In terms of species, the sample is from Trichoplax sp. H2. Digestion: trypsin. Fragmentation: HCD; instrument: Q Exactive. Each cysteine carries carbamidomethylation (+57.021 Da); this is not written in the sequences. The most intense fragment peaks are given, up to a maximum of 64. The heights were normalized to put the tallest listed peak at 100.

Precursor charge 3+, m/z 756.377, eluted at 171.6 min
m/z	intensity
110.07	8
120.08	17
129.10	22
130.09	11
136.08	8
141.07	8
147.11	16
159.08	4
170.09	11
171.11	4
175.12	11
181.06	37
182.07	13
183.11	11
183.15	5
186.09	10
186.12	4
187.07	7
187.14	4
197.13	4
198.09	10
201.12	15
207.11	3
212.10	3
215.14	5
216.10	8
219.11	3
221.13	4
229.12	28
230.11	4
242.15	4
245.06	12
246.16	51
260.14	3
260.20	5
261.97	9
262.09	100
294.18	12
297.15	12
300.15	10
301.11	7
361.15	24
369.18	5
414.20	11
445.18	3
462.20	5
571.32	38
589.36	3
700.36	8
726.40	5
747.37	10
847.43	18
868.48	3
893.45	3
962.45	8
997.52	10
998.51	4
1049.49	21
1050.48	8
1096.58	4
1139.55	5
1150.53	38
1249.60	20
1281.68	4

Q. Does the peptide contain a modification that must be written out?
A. No, none.

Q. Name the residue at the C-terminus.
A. K, lysine.

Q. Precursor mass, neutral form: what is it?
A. By the relation M = (m/z − 1.00728) × 3, M is 2266.109 Da.

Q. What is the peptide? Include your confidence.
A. IDANVEDTQANVEAAHSEILK
Confidence: very high
Other candidates: none

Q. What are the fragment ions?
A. y1 = 147.11; y2 = 260.20; y3^2+ = 187.14; y5 = 589.36; y6 = 726.40; y8 = 868.48; y9 = 997.52; y10 = 1096.58; y12 = 1281.68; b2 = 229.12; b3 = 300.15; b4 = 414.20; y1-18 = 129.10; y1-17 = 130.09; y14-17^2+ = 747.37; a2 = 201.12; imm(H) = 110.07
Probably co-isolated: NM[+15.9949]VTSDFEPLDAR, 2+, precursor 755.84. Ions: y1 = 175.12; y2 = 246.16; b2 = 262.09; b3 = 361.15; b4 = 462.20; y5 = 571.32; y6 = 700.36; y7 = 847.43; y8 = 962.45; y9 = 1049.49; y10 = 1150.53; y11 = 1249.60